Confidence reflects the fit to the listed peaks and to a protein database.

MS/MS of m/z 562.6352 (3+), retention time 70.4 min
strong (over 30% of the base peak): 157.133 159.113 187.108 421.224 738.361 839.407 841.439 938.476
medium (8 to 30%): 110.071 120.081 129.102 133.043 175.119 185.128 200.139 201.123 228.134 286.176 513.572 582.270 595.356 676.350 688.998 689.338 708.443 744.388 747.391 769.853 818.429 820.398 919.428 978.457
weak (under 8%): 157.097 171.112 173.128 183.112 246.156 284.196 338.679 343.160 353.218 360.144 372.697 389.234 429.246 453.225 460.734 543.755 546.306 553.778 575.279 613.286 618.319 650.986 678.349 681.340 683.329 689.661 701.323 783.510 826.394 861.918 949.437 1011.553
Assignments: y3++ 159.113, y6 676.350, y6++ 338.679, y7 747.391, y8 818.429, y9 978.457, b6 595.356, b7 708.443, y1-H2O 129.102, y2-NH3 187.108, PIAA internal 353.218, PMM internal 360.144, imm C(cam) 133.043
Interpretation: NKPIAAIC[Carbamidomethyl]AAPMMLGK
Certainty: 90%
Formula: C73H128N20O19S3
Mass error: +0.6 ppm
Intensity explained: 24%
Backbone bonds with an ion: 6 of 15
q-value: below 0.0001
Protein: DJ-1 family protein (DWX27_21460, A0A3E4KY99)
Location: 96-111
Measured neutral mass: 1684.884 Da
Further peaks fit a co-eluting peptide: SVVTGVEMFR, charge 2, m/z 562.79; its peaks: y1 175.119, b3 286.176, y3 453.225, y4 582.270, y5 681.340, y6 738.361, y7 839.407, y8 938.476

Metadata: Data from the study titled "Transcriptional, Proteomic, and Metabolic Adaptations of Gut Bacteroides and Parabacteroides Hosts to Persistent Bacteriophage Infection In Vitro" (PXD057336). Protein digestion was performed with trypsin. Instrument = Orbitrap Exploris 480; fragmentation = HCD.